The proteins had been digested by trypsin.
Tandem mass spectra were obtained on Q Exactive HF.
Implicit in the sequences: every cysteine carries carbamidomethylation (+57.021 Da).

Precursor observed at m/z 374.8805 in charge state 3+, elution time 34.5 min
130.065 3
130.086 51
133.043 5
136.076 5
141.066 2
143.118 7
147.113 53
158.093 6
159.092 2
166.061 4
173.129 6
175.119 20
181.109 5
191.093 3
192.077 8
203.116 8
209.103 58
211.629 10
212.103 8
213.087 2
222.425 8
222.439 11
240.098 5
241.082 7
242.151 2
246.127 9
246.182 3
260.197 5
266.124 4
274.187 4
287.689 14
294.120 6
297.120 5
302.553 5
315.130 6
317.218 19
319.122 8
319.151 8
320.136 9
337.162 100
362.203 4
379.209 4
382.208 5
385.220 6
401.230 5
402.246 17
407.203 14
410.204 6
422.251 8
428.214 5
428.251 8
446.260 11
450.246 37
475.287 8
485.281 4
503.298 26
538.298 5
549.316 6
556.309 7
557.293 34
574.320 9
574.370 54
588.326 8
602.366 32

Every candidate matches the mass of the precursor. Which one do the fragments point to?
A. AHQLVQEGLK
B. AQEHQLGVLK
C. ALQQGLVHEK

Final answer: A, AHQLVQEGLK. Match counts for b and y ions: 9 for A, 2 for B and 1 for C.

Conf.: 0.99
Peak annotations: y1-NH3 130.09, y1 147.11, a2 181.11, b2-H2O 191.09, b2 209.10, internal-QL 242.15, y2 260.20, internal-HQ 266.12, internal-QEG-H2O 297.12, internal-QEG 315.13, y3 317.22, b3-H2O 319.15, b3-NH3 320.14, b3 337.16, internal-HQL 379.21, a4 422.25, internal-QEGL 428.21, y4-H2O 428.25, y4 446.26, b4 450.25, b5 549.32, y5-H2O 556.31, y5-NH3 557.29, y5 574.32